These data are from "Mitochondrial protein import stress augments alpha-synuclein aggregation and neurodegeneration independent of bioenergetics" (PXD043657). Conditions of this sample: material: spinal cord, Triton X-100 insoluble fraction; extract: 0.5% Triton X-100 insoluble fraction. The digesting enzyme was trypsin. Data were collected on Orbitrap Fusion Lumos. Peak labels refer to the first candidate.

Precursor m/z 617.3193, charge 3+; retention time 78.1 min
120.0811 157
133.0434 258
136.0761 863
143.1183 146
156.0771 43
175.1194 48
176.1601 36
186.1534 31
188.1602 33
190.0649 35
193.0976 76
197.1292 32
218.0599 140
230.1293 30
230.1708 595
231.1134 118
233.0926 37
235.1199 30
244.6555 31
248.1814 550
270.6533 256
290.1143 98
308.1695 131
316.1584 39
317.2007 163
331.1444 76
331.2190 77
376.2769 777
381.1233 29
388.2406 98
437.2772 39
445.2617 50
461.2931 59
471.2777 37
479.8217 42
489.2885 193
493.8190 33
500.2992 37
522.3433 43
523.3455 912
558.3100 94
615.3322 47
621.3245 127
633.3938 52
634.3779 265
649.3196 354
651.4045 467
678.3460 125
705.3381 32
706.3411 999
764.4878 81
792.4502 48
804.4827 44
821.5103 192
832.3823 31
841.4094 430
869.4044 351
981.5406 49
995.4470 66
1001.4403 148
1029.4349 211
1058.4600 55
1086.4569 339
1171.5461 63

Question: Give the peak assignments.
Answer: b5 = 706.3411 | y2 = 523.3455 | immonium Y = 136.0761 | y1 = 376.2769 | cleaved tag = 230.1708 | y3 = 651.4045 | a6 = 841.4094 | b4 = 649.3196 | b6 = 869.4044 | b8 = 1086.4569 | y3-NH3 = 634.3779 | immonium C(cam) = 133.0434 | b7 = 1029.4349 | b3 = 489.2885 | y5 = 821.5103 | immonium F = 120.0811 | a7 = 1001.4403 | internal C[Carbamidomethyl]G = 218.0599 | a4 = 621.3245 | a5 = 678.3460 | b2 = 388.2406 | y4 = 764.4878 | b1 = 331.2190 | internal C[Carbamidomethyl]GL = 331.1444 | a3 = 461.2931 | a8 = 1058.4600 | y3-H2O = 633.3938 | y6 = 981.5406 | y5-NH3 = 804.4827 | b3-H2O = 471.2777 | internal C[Carbamidomethyl]G-CO = 190.0649 | internal C[Carbamidomethyl]GY = 381.1233

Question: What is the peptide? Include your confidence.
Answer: {"[TMT6plex]-TGTC[Carbamidomethyl]GYC[Carbamidomethyl]GLQFK[TMT6plex]": "99%"}

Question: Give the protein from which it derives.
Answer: NADH dehydrogenase [ubiquinone] iron-sulfur protein 6, mitochondrial (Ndufs6, P52503), residues 101 to 112.